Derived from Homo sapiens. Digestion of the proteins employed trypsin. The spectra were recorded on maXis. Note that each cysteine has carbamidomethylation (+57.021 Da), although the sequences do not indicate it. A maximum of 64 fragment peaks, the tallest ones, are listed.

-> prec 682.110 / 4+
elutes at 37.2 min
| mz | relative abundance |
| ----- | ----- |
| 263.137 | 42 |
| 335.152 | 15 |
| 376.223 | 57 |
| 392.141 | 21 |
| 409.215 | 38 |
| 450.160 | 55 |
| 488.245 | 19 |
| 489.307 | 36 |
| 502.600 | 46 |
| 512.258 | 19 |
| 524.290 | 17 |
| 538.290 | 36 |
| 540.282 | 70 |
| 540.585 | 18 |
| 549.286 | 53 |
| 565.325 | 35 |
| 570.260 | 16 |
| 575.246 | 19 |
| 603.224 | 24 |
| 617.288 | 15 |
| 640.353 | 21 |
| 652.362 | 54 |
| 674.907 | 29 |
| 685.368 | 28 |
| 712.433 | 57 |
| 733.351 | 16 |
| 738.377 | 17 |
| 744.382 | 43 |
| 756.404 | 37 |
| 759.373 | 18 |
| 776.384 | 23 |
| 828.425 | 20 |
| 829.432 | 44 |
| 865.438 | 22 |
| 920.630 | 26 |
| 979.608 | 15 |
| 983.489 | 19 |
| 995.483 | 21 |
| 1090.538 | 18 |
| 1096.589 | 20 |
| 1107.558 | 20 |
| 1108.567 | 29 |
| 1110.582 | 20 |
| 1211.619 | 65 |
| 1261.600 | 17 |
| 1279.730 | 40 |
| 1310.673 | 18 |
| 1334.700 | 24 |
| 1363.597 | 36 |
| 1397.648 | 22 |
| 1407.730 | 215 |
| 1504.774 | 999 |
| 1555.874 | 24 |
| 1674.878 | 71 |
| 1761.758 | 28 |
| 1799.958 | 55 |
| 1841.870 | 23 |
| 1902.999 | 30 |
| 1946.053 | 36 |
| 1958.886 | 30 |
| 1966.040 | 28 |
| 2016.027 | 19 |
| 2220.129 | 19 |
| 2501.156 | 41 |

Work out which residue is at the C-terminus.
Arginine (R)

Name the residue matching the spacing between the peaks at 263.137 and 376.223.
The gap is 113.086, which matches leucine or isoleucine (L/I), residue mass 113.084.

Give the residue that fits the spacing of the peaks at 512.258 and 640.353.
Peak-to-peak difference 128.095; matches lysine (K), residue mass 128.095.

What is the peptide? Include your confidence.
VYLIYGNDLGLPPVDLDLDKEAHR, probability 99%

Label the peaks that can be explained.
{"263.137": "b2", "376.223": "b3", "450.160": "internal-YGND", "489.307": "b4", "512.258": "y4", "540.282": "y9-NH3^2+", "640.353": "y5", "744.382": "y13-NH3^2+", "829.432": "y15-NH3^2+", "983.489": "y8", "1108.567": "b10", "1310.673": "y11", "1407.730": "y12", "1504.774": "y13", "1674.878": "y15", "1902.999": "y17"}

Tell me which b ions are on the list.
b2, b3, b4 and b10.

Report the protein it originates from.
Phosphatidylinositol-glycan-specific phospholipase D (GPLD1, P80108), residues 416 to 439.

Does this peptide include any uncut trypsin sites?
n = 1; after K20.